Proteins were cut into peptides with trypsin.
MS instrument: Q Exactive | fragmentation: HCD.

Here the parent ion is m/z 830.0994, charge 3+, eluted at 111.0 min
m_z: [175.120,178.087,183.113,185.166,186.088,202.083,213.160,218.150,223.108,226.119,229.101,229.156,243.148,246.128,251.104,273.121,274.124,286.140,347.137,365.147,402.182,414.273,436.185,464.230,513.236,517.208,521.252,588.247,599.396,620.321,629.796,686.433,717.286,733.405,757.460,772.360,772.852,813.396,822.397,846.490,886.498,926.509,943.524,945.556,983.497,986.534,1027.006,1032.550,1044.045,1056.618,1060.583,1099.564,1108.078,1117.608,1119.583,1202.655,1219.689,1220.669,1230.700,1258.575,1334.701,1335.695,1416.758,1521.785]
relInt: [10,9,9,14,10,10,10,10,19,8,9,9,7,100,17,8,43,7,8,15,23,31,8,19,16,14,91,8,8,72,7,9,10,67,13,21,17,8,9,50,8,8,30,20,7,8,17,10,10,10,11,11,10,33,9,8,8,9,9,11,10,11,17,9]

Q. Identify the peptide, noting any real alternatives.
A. C(cam)LQDAEINKGEIGDVLLVGGMTR
Confidence: 0.99
Could also be: none found

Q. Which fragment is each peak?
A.
y1: 175.12
y4: 464.23
y5: 521.25
y6: 620.32
y7: 733.41
y8: 846.49
y9: 945.56
y10: 1060.58
y11: 1117.61
y12: 1230.70
y14: 1416.76
y17++: 886.50
y19++: 986.53
y20++: 1044.05
y21++: 1108.08
b2: 274.12
b3: 402.18
b4: 517.21
b5: 588.25
b6: 717.29
b11: 1258.58
b11++: 629.80
b14++: 772.36
y21-NH3++: 1099.56
a2: 246.13
int. VL-CO: 185.17
int. VL: 213.16
int. NK: 243.15
int. IGD: 286.14
int. GGMT: 347.14
Another precursor seems to contribute: YSNASTDDLWDYLGEASGKPVAK, 3+, precursor 829.73. Ions: y2 218.15, b2 251.10, b3 365.15, y4 414.27, b4 436.19, y8 757.46, y10 943.52, y13 1334.70